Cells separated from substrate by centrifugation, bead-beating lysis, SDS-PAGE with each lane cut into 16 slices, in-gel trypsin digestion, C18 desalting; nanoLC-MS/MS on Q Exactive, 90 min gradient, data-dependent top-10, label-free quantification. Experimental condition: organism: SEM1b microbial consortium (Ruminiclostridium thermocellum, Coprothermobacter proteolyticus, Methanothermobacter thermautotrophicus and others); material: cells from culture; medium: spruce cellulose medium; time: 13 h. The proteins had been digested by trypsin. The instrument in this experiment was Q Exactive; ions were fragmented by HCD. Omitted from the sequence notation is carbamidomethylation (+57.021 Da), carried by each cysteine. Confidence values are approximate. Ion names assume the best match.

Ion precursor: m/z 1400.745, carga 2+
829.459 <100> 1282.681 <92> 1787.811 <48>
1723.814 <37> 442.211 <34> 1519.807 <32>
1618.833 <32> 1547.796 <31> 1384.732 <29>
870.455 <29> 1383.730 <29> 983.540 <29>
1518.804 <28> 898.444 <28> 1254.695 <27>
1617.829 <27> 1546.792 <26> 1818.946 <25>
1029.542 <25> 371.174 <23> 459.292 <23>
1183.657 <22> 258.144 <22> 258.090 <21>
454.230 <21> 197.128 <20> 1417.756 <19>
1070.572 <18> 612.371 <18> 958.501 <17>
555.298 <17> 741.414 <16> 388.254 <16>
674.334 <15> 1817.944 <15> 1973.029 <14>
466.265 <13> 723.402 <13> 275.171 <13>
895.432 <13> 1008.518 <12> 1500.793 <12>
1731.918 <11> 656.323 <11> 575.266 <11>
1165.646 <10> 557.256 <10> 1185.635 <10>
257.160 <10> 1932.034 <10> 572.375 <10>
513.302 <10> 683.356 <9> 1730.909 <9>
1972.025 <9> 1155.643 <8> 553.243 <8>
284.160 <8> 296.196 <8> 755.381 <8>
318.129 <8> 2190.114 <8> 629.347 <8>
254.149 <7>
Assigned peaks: b2 at 197.13 | int PGV at 254.15 | y2-H2O at 257.16 | int PC at 258.09 | y2-NH3 at 258.14 | y2 at 275.17 | int PVS at 284.16 | b3 at 296.20 | int PCL at 371.17 | y3 at 388.25 | int PCLA at 442.21 | int PGVAE at 454.23 | y4 at 459.29 | b5-H2O at 466.27 | int PVSTK at 513.30 | int PCLAI at 555.30 | y5 at 572.38 | b6 at 612.37 | y13-H2O^2+ at 683.36 | b7-H2O at 723.40 | b7 at 741.41 | y7 at 829.46 | b8 at 870.46 | y8 at 958.50 | b9 at 983.54 | y9 at 1029.54 | b10 at 1070.57 | b11-H2O at 1165.65 | b11 at 1183.66 | y11 at 1185.64 | b12 at 1254.70 | y12 at 1282.68 | y13 at 1383.73 | y13 M+1 at 1384.73 | b13 at 1417.76 | b14-H2O at 1500.79 | b14 at 1518.80 | b14 M+1 at 1519.81 | y14 at 1546.79 | y14 M+1 at 1547.80 | y15 at 1617.83 | y15 M+1 at 1618.83 | y16 at 1730.91 | y16 M+1 at 1731.92 | y17 at 1817.94 | y17 M+1 at 1818.95 | b19 at 1972.03 | b19 M+1 at 1973.03
Putative peptide: VPVSTKEELSLAYTPGVAEPCLAIQK
How sure: 0.99
Alternatives: nothing close
PTMs: only the fixed ones | Formula: C125H206N30O40S | Matched intensity: 81% | Cleavages seen: 19 of 25 | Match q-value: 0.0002 | From protein: Malic protein NAD-binding protein (Cthe_0344, A3DCA3) | Protein positions: 24-49 | Neutral mass: 2799.475 Da | Order not fixed by the main ion series: V1-P2, S4-K6, G16-V17, P20-C21, Q25-K26
Probable second peptide in the scan: TTDVTGVVELPQGTEM[Oxidation]VMPGDHITMK, charge 2, m/z 1401.67; its peaks: b3 at 318.13 | b6 at 575.27 | y5 at 629.35 | b7 at 674.33 | y8 at 898.44 | y16 at 1787.81